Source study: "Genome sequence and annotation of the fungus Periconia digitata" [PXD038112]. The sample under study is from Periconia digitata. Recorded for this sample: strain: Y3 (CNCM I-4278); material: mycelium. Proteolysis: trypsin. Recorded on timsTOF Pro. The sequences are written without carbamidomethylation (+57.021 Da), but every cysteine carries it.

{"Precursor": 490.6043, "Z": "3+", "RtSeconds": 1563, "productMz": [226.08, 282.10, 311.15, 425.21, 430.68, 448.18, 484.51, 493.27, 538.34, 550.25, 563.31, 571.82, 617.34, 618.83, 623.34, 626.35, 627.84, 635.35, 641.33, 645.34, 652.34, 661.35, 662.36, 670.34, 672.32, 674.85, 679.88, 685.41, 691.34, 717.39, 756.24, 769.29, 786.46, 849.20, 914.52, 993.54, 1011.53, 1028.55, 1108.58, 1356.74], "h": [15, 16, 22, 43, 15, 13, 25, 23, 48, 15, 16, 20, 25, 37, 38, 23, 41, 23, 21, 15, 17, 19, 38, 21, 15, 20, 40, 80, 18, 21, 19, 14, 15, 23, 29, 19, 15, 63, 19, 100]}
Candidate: LSQLNQTFLIHR (very high, 99%)
PTMs: none
Elemental formula: C66H108N20O18
Precursor error: -16.3 ppm
Explained intensity: 36%
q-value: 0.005
Protein: Eukaryotic translation initiation factor 3 subunit M (PDIGIT_LOCUS14988, A0A9W4UWS2)
Location: 348-359
Taxon: Periconia digitata
Explained peaks:
y11	1356.74
y5	685.41
y8	1028.55
y4	538.34
y7	914.52
y10 2+	635.35
y10-H2O 2+	626.35
y6	786.46
y8-NH3	1011.53